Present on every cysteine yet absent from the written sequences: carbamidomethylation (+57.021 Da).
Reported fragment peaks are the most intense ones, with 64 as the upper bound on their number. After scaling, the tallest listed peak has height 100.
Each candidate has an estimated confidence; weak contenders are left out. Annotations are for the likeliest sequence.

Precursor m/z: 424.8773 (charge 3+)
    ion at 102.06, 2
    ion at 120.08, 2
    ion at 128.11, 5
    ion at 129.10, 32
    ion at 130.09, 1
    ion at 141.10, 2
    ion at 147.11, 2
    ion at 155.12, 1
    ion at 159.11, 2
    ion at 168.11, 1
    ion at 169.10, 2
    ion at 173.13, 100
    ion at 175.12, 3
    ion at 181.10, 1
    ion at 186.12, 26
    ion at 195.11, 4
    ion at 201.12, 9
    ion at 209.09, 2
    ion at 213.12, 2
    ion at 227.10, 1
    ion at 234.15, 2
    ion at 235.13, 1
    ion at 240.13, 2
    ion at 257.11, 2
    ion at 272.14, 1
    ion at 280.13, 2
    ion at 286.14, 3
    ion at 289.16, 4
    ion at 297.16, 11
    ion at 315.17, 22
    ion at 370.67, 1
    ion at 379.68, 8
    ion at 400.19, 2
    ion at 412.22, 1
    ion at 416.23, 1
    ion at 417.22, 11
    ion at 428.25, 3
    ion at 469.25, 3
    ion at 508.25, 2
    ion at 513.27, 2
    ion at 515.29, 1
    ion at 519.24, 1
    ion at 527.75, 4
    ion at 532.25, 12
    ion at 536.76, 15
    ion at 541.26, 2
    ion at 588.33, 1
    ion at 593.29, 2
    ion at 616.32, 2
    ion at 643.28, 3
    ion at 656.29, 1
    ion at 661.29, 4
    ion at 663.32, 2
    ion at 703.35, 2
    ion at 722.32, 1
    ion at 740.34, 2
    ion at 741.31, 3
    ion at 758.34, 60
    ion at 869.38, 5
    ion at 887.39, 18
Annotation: 175.12: y1 +R; 289.16: y2 +N; 417.22: y3 +Q; 532.25: y4 +D; 661.29: y5 +E; 758.34: y6 +P; 379.68: y6^2; 887.39: y7 +E; 508.25: y8^2 +K; 536.76: y9^2 +G; 593.29: y10^2 +L; 201.12: b2 +SL; 515.29: b5 +GKE; 272.14: y2-NH3; 400.19: y3-NH3; 643.28: y5-H2O; 740.34: y6-H2O; 741.31: y6-NH3; 370.67: y6-H2O^2; 869.38: y7-H2O; 527.75: y9-H2O^2; 240.13: b3-H2O; 173.13: a2; 186.12: int GK; 209.09: int EP-H2O; 227.10: int EP; 297.16: int GKE-H2O; 315.17: int GKE; 412.22: int GKEP; 428.25: int LGKE; 102.06: imm. E
Likeliest peptide: SLGKEPEDQNR (0.99)
Mods: none
Formula: C51H85N17O21
Error: -0.4 ppm
Intensity explained: 80%
Bonds covered: 10 of 10
From protein: Formate acetyltransferase (pflB, Q99WZ7)
Residues: 668-678
Residues whose order the peaks leave open: none

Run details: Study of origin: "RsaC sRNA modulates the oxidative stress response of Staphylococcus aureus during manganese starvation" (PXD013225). The sample is from Staphylococcus aureus. The study examines how the atypical small RNA RsaC of Staphylococcus aureus controls the oxidative stress response, manganese import and nutritional immunity. Label-free proteomics compared cytoplasmic proteins of tested strains grown for 6 h in BHI or in manganese-depleted (chelex-treated) BHI with or without added MnCl2. Recorded for this sample: material: cytoplasmic proteins; method: label-free nanoLC-MS/MS. Protease: trypsin.